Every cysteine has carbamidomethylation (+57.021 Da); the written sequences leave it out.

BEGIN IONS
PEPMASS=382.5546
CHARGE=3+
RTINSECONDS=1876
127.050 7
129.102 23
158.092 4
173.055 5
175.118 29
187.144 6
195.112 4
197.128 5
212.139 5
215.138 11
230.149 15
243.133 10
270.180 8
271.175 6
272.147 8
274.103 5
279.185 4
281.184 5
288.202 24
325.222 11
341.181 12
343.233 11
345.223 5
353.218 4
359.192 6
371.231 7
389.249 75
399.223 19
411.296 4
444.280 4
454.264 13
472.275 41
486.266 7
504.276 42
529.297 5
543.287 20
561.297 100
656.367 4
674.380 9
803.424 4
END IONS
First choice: TKIEIGDTIR - very high
Modified residues: none | Chemical formula: C49H88N14O17 | Calculated mass: 1144.6452 Da | Bonds covered: 8 of 9 | Protein: CST complex subunit STN1 (STN1, Q9H668) | Protein positions: 124-133 | Organism: Homo sapiens | Neutral mass: 1144.642 Da | Order not fixed by the main ion series: T1-K2
Annotated peaks:
175.118 → y1
288.202 → y2
389.249 → y3
504.276 → y4
561.297 → y5
674.380 → y6
803.424 → y7
230.149 → b2
343.233 → b3
472.275 → b4
158.092 → y1-NH3
271.175 → y2-NH3
486.266 → y4-H2O
543.287 → y5-H2O
272.147 → y5-H2O^2+
656.367 → y6-H2O
212.139 → b2-H2O
325.222 → b3-H2O
454.264 → b4-H2O
444.280 → a4
173.055 → internal-GD
187.144 → internal-TI-CO
197.128 → internal-TI-H2O
215.138 → internal-TI
243.133 → internal-IE
274.103 → internal-GDT

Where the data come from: The specimen is from Homo sapiens. Cleaved with trypsin. Which fragmentation method? HCD.